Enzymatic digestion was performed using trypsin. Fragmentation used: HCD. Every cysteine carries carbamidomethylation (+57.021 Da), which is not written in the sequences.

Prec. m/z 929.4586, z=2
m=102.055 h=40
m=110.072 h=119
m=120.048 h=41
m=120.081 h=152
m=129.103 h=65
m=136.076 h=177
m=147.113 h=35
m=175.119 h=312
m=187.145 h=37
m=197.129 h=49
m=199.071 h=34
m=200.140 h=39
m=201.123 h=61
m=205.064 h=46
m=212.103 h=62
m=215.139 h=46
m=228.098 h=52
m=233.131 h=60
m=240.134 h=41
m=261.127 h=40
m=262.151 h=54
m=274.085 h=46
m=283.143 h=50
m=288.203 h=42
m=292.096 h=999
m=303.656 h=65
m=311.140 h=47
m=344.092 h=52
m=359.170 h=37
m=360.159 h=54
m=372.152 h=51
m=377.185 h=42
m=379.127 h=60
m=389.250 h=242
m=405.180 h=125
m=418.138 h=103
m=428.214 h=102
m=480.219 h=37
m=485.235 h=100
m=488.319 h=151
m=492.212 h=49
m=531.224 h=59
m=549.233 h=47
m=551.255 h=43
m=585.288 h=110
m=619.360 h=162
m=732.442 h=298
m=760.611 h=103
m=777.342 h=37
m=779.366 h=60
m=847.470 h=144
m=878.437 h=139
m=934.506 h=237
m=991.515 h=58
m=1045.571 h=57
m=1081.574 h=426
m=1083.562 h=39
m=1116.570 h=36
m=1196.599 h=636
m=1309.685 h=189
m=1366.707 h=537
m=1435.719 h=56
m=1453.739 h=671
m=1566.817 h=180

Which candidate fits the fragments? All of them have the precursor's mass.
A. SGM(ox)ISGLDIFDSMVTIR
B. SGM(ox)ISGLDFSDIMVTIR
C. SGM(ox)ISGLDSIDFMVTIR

Which one? B, SGM(ox)ISGLDFSDIMVTIR. Matched fragment ions of the b and y series: 16 for A, 19 for B and 16 for C.

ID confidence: 0.99
Assignments:
120.081  imm F
175.119  y1
187.145  int(TI-CO)
197.129  int(TI-H2O)
201.123  int(IS)
205.064  int(GM(ox))
215.139  int(TI)
228.098  b3-CH4SO
233.131  int(M(ox)I-CO)
261.127  int(M(ox)I)
274.085  b3-H2O
288.203  y2
292.096  b3
360.159  int(DIM)
377.185  a4
389.250  y3
405.180  b4
428.214  b5-CH4SO
485.235  b6-CH4SO
488.319  y4
492.212  b5
531.224  b6-H2O
549.233  b6
619.360  y5
732.442  y6
777.342  b8
847.470  y7
934.506  y8
1081.574  y9
1196.599  y10
1309.685  y11
1366.707  y12
1435.719  y13-H2O
1453.739  y13
1566.817  y14